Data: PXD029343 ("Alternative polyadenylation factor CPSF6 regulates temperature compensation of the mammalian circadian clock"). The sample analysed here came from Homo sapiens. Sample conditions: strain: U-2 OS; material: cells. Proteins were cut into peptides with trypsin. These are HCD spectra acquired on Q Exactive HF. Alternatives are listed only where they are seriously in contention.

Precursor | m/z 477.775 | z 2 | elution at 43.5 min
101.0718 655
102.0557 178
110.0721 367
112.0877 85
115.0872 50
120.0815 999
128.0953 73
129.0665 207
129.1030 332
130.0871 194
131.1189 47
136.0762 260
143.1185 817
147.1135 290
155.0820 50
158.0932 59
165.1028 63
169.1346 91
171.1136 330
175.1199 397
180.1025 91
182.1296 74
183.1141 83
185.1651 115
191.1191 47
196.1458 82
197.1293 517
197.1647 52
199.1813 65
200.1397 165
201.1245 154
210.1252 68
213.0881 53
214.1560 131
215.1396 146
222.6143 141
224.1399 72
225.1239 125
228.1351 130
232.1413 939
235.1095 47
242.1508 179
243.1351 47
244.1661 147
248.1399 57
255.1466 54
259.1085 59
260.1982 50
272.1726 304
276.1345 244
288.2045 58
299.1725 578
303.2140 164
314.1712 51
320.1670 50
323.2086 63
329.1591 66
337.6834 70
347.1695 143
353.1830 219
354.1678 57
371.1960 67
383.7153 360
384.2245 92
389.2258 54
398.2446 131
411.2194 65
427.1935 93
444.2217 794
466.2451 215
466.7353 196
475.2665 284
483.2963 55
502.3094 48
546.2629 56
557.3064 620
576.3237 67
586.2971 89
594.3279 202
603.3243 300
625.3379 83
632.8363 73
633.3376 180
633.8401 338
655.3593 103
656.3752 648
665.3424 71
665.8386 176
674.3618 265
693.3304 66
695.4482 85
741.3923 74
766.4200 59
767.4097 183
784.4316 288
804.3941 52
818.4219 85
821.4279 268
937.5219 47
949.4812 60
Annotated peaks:
101.0718: immonium Q
112.0877: immonium R-NH3
143.1185: a2
158.0932: y1-NH3
171.1136: b2
175.1199: y1
222.6143: y4 2+
232.1413: y2
299.1725: b3
329.1591: y3-H2O
347.1695: y3
383.7153: y7-H2O 2+
398.2446: b4
427.1935: y4-NH3
444.2217: y4
557.3064: y5
656.3752: y6
766.4200: y7-H2O
767.4097: y7-NH3
784.4316: y7
ID: GIQVLPDGR
How sure: 0.99
Mods: none
Calculated mass: 953.5294 Da
Share of listed intensity explained: 40%
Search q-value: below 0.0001
Species: Homo sapiens
Observed mass: 953.535 Da
Order not fixed by the main ion series: G1-I2
Probably mixed in: QIEIQFAQGDRK (3+), giving y1 147.1135, b2 242.1508, y2 303.2140, b3 371.1960, y4 475.2665, y5 603.3243, y6 674.3618, y7 821.4279